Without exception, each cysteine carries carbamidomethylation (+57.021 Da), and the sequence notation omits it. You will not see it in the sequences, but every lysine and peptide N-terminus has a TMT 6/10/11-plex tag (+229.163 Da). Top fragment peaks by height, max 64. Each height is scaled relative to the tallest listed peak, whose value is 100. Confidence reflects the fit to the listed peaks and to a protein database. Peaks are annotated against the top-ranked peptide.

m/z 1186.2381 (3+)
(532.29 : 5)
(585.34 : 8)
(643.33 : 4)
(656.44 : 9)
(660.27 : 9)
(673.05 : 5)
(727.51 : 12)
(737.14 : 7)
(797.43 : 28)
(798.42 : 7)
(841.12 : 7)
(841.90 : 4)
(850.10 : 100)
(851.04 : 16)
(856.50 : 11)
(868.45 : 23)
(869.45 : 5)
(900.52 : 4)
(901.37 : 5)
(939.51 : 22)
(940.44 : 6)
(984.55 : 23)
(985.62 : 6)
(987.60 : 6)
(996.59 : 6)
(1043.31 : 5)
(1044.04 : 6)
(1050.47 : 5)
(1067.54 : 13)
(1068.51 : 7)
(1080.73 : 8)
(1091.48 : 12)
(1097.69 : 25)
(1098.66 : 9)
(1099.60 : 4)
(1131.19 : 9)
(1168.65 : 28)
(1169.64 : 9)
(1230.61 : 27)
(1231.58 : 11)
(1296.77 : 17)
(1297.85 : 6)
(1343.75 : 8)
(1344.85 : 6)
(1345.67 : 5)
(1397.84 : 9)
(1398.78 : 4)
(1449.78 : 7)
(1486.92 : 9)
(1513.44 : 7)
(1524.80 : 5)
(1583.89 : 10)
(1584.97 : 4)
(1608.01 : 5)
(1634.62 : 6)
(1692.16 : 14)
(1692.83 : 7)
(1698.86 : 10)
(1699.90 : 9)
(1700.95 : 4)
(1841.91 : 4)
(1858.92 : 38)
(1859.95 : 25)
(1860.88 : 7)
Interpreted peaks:
mz,ion
532.29,y4
660.27,y5
797.43,y6
868.45,y7
939.51,y8
1067.54,y9
1230.61,y10
1343.75,y11
1698.86,y14
850.10,y14++
987.60,y16++
1131.19,y19++
1486.92,y26++
1608.01,y28++
585.34,b3
656.44,b4
727.51,b5
856.50,b6
984.55,b7
1097.69,b8
1168.65,b9
1296.77,b10
1397.84,b11
1583.89,b13
1858.92,b15
1513.44,b25++
1692.16,b28++
643.33,y5-NH3
1050.47,y9-NH3
841.12,y14-H2O++
1841.91,b15-NH3
798.42,y6 13C
869.45,y7 13C
940.44,y8 13C
985.62,b7 13C
1068.51,y9 13C
1098.66,b8 13C
1169.64,b9 13C
1231.58,y10 13C
1297.85,b10 13C
1344.85,y11 13C
1398.78,b11 13C
1584.97,b13 13C
1699.90,y14 13C
1859.95,b15 13C
Candidate: LLEAAEQLAQTGECDPEEIYQAAHQLEDR (firm)
PTMs: only the fixed ones; Formula: C148[13C]4H239N40[15N]O55S; Calculated mass: 3555.6990 Da; Matched intensity: 83%; Source protein: Triple functional domain protein (TRIO, O75962); Position in protein: 627-655; Precursor neutral mass: 3555.692 Da; Order taken from the database: L2-E3, G12-E13, C14-D15, P16-E18, L26-D28

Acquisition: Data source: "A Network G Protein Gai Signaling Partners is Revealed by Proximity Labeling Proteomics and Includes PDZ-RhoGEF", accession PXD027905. Organism: Homo sapiens. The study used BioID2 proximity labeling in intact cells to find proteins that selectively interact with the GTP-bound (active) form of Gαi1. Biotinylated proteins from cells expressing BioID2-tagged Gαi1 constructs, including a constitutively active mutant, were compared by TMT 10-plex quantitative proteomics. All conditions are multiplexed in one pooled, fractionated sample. enzyme=trypsin. The instrument was Orbitrap Fusion, and the fragmentation method was CID. Fragment masses are of low resolution, good to about 0.5 m/z.